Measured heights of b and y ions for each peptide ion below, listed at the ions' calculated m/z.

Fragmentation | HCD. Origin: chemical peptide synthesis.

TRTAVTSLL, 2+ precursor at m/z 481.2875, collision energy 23
132.102 | 36 y1,
245.186 | 21 y2,
315.682 | 2 b6(2+),
332.218 | 4 y3,
359.204 | 13 b3,
415.740 | 15 b8(2+),
430.241 | 2 b4,
433.266 | 6 y4,
529.309 | 20 b5,
630.357 | 19 b6,
717.389 | 100 b7,
830.473 | 85 b8

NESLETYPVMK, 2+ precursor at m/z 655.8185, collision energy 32
147.113 | 9 y1,
244.093 | 56 b2,
278.153 | 23 y2,
331.125 | 18 b3,
377.222 | 4 y3,
444.209 | 3 b4,
474.274 | 100 y4,
637.338 | 20 y5,
738.385 | 32 y6,
867.428 | 49 y7,
980.512 | 22 y8,
1067.544 | 51 y9

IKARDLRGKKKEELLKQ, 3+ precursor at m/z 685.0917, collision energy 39
147.076 | 52 y1,
242.186 | 15 b2,
275.171 | 47 y2,
388.255 | 5 y3,
469.325 | 10 b4,
519.830 | 6 b9(2+),
583.878 | 7 b10(2+),
584.352 | 100 b5,
630.382 | 6 y5,
647.925 | 10 b11(2+),
712.446 | 19 b12(2+),
735.462 | 7 y12(2+),
776.968 | 62 b13(2+),
833.510 | 50 b14(2+),
853.537 | 4 b7,
890.052 | 38 b15(2+),
954.099 | 19 b16(2+)

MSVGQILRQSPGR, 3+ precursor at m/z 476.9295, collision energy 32
175.119 | 3 y1,
219.080 | 7 b2,
329.193 | 2 y3,
407.238 | 2 y7(2+),
416.225 | 1 y4,
463.780 | 4 y8(2+),
527.809 | 6 y9(2+),
544.284 | 3 y5,
556.320 | 53 y10(2+),
605.854 | 55 y11(2+),
649.370 | 100 y12(2+)

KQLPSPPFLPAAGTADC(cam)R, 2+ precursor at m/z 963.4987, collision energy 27
175.119 | 10 y1,
257.161 | 11 b2,
335.150 | 77 y2,
370.245 | 86 b3,
467.298 | 6 b4,
554.330 | 38 b5,
651.382 | 5 b6,
679.283 | 10 y6,
686.838 | 100 y13(2+),
730.354 | 5 y14(2+),
750.320 | 7 y7,
778.880 | 26 y15(2+),
835.422 | 56 y16(2+),
895.504 | 6 b8,
899.451 | 10 y17(2+),
918.410 | 70 y9,
1008.588 | 26 b9,
1031.494 | 9 y10,
1275.615 | 12 y12,
1372.668 | 32 y13,
1556.753 | 25 y15

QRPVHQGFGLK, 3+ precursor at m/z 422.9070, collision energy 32
147.113 | 63 y1,
260.197 | 10 y2,
285.167 | 27 b2,
309.677 | 35 b5(2+),
317.218 | 22 y3,
373.706 | 44 b6(2+),
382.220 | 5 b3,
393.716 | 27 y7(2+),
402.217 | 47 b7(2+),
464.287 | 12 y4,
475.751 | 23 b8(2+),
481.288 | 100 b4,
491.777 | 4 y9(2+),
504.262 | 78 b9(2+),
521.308 | 49 y5,
560.804 | 7 b10(2+),
618.347 | 83 b5,
649.367 | 26 y6,
746.406 | 4 b6,
786.426 | 10 y7,
803.427 | 3 b7,
1007.517 | 10 b9

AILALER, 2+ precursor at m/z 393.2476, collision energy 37
175.119 | 74 y1,
185.128 | 72 b2,
298.213 | 12 b3,
304.162 | 12 y2,
417.246 | 29 y3,
488.283 | 77 y4,
601.367 | 100 y5,
714.451 | 2 y6

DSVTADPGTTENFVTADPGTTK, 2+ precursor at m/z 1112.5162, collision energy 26
203.066 | 3 b2,
248.160 | 3 y2,
302.135 | 9 b3,
403.182 | 15 b4,
474.219 | 6 b5,
503.282 | 80 y5,
589.246 | 16 b6,
618.309 | 18 y6,
689.346 | 8 y7,
743.321 | 3 b8,
790.394 | 27 y8,
818.397 | 100 y16(2+),
844.368 | 6 b9,
875.910 | 14 y17(2+),
889.463 | 12 y9,
911.429 | 2 y18(2+),
945.416 | 3 b10,
961.953 | 5 y19(2+),
1011.487 | 2 y20(2+),
1036.531 | 8 y10,
1150.574 | 9 y11,
1188.501 | 2 b12,
1279.616 | 8 y12,
1335.570 | 3 b13,
1380.664 | 14 y13,
1434.638 | 7 b14,
1481.712 | 5 y14,
1538.733 | 6 y15,
1635.786 | 64 y16,
1721.750 | 2 b17,
1750.813 | 13 y17,
1821.850 | 5 y18

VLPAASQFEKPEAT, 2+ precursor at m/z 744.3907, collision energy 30
120.066 | 4 y1,
191.103 | 3 y2,
213.160 | 12 b2,
310.213 | 2 b3,
381.250 | 2 b4,
417.198 | 21 y4,
452.287 | 3 b5,
545.293 | 12 y5,
638.314 | 100 y12(2+),
667.377 | 1 b7,
674.336 | 7 y6,
694.856 | 5 y13(2+),
821.404 | 12 y7,
949.463 | 4 y8,
1036.495 | 13 y9,
1107.532 | 13 y10,
1178.569 | 6 y11,
1275.622 | 17 y12

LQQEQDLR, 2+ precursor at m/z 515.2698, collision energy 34
175.119 | 13 y1,
242.150 | 33 b2,
288.203 | 73 y2,
370.208 | 4 b3,
403.230 | 12 y3,
531.289 | 18 y4,
660.331 | 32 y5,
788.390 | 100 y6,
916.448 | 7 y7

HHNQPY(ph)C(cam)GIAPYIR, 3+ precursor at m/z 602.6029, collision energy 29
175.119 | 12 y1,
259.117 | 10 b4(2+),
274.663 | 24 y4(2+),
275.125 | 15 b2,
288.203 | 2 y2,
307.643 | 11 b5(2+),
310.182 | 12 y5(2+),
389.168 | 4 b3,
429.158 | 34 b6(2+),
451.266 | 8 y3,
475.250 | 2 y8(2+),
509.173 | 10 b7(2+),
517.227 | 78 b4,
537.684 | 42 b8(2+),
548.319 | 100 y4,
594.226 | 10 b9(2+),
619.356 | 89 y5,
629.745 | 7 b10(2+),
645.291 | 47 y10(2+),
732.440 | 11 y6,
789.462 | 45 y7,
857.309 | 15 b6,
949.492 | 38 y8,
1017.340 | 2 b7,
1074.361 | 26 b8,
1187.445 | 6 b9,
1192.522 | 3 y9,
1258.482 | 2 b10